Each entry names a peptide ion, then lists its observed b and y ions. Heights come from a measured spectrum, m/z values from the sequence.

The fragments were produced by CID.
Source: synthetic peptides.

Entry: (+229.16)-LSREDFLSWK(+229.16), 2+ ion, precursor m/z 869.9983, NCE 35
343.254;50 b1
376.276;290 y1
430.286;20 b2
489.266;50 b6++
562.355;190 y2
577.308;10 y7++
586.387;60 b3
589.324;40 b8++
649.387;230 y3
655.359;40 y8++
682.364;100 b9++
698.875;60 y9++
715.430;100 b4
762.471;110 y4
830.457;999 b5
909.540;899 y5
977.525;70 b6
1024.567;90 y6
1090.609;120 b7
1153.609;80 y7
1177.641;90 b8
1309.710;20 y8
1363.721;200 b9
1396.742;40 y9

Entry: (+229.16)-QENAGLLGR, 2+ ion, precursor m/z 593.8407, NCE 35
175.119;80 y1
229.658;20 y4++
232.140;50 y2
345.224;110 y3
358.229;290 b1
458.309;40 y4
487.271;480 b2
515.330;160 y5
586.367;190 y6
601.314;140 b3
672.351;180 b4
700.410;619 y7
729.373;539 b5
829.453;579 y8
842.457;999 b6
955.541;500 b7
1012.562;420 b8

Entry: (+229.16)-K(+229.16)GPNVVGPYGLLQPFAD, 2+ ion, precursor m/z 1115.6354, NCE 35
449.203;40 y4
577.262;20 y5
587.428;60 b1
644.450;20 b2
685.913;30 b9++
714.424;90 b10++
741.502;10 b3
770.966;230 b11++
827.508;260 b12++
855.545;30 b4
891.538;999 b13++
940.064;60 b14++
954.614;100 b5
1013.598;150 b15++
1049.117;390 b16++
1053.682;220 b6
1177.589;50 y11
1276.657;30 y12
1370.820;40 b9
1427.841;20 b10
1540.925;50 b11
1586.821;20 y15
1643.843;20 y16
1654.009;90 b12
1782.068;130 b13

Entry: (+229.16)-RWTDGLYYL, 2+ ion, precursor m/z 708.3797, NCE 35
295.165;90 y2
386.271;60 b1
394.716;500 b4++
423.227;50 b5++
458.229;20 y3
479.769;210 b6++
561.301;869 b7++
571.313;10 y4
572.351;30 b2
628.334;280 y5
642.832;999 b8++
673.398;30 b3
788.425;370 b4
845.447;30 b5
958.531;190 b6
1030.488;10 y8
1121.594;300 b7
1284.657;20 b8

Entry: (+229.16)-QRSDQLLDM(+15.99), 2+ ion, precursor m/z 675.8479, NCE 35
281.080;15 y2
358.698;59 b4++
422.727;29 b5++
479.269;59 b6++
535.811;132 b7++
593.325;999 b8++
601.362;29 b3
635.307;59 y5
716.389;162 b4
844.447;15 b5
957.531;29 b6
1070.616;29 b7
1185.642;15 b8